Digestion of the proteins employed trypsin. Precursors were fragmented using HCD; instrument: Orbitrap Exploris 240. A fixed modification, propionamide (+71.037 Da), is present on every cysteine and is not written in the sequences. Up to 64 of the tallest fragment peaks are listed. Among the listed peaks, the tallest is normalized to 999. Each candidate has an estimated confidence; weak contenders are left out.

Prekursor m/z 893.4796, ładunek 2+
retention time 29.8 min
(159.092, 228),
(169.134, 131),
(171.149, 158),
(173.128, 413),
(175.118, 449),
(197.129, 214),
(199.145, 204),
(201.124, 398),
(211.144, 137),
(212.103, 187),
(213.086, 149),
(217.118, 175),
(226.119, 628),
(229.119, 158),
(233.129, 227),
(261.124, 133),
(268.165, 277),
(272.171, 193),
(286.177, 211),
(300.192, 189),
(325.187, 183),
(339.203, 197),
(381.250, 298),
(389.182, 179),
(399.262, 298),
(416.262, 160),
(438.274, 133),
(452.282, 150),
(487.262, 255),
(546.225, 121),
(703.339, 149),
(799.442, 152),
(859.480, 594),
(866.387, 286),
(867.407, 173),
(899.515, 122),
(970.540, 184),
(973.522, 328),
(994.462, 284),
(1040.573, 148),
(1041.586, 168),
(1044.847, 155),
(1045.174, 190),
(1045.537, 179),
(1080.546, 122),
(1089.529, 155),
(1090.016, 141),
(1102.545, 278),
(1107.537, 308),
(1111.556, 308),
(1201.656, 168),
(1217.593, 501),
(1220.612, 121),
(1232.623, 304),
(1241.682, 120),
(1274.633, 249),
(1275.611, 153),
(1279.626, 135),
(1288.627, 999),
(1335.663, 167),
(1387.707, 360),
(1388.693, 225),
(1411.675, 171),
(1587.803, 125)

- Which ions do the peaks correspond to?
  {"175.118": "y1+ +R", "416.262": "y4+ +GAL", "859.480": "y8+", "973.522": "y9+ +N", "487.262": "y9++", "1217.593": "y11+ +DE", "1288.627": "y12+ +A", "1387.707": "y13+ +V", "1587.803": "y15+ +SL", "199.145": "b2+ +VV", "286.177": "b3+ +S", "399.262": "b4+ +L", "268.165": "b3-H2O+", "381.250": "b4-H2O+", "171.149": "a2+", "300.192": "internal-VSL"}

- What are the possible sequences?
  VVSLVADENPFAQGALR (very strong)

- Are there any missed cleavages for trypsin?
  Count: 0.